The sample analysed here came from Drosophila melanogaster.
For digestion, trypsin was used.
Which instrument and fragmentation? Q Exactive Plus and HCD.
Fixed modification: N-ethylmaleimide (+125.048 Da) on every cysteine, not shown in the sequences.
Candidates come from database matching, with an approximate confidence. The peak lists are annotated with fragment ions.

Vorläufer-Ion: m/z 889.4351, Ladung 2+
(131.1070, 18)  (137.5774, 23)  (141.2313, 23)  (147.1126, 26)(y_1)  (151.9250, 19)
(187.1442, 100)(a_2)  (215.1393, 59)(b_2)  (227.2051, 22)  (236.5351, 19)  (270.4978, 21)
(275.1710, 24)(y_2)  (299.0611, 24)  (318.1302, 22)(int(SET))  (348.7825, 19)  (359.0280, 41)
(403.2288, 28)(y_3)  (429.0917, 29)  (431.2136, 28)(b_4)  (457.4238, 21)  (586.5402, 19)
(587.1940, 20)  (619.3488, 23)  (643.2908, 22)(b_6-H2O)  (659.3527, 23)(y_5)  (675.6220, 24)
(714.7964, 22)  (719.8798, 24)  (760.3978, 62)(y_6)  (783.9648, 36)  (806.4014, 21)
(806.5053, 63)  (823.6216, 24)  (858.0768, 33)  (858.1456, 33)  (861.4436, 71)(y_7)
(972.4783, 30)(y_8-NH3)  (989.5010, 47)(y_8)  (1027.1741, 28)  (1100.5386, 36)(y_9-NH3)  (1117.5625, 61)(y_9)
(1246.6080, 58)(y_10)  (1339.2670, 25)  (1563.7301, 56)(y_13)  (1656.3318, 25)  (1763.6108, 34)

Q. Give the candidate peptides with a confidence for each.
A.
  TISETEQQTTQQQQK (confidence 0.99)

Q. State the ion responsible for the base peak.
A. The peak at m/z 187.1442 is assigned to a_2, which represents the first 2 residues (TI), charge 1+, minus CO.

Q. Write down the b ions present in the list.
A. b2 and b4.

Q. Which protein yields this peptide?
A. Toutatis, isoform E (tou, A8DYA3), residues 537 to 551.